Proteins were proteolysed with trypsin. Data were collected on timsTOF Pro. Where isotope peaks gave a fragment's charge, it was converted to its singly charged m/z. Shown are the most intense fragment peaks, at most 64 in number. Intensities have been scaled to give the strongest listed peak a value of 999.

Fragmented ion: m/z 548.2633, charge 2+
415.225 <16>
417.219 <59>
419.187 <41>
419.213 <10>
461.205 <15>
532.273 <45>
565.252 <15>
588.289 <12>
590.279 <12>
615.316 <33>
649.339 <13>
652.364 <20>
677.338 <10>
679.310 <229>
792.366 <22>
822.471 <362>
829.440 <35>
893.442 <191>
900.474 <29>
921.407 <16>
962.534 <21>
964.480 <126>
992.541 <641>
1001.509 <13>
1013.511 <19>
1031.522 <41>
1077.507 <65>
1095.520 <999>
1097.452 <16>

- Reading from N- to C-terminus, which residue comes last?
  Arginine, written R.

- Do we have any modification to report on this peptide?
  Yes, as follows: hydroxyisobutyrylation on K3 and oxidation on M4.

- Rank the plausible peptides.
  MAK(+86.04)M(+15.99)IDER, probability 0.90

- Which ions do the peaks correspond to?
  417.219: b3, 419.187: y3, 461.205: b7(2+), 532.273: y4, 649.339: a5, 677.338: b5, 679.310: y5, 792.366: b6, 829.440: y6-CH4SO, 893.442: y6, 921.407: b7, 964.480: y7, 1095.520: prec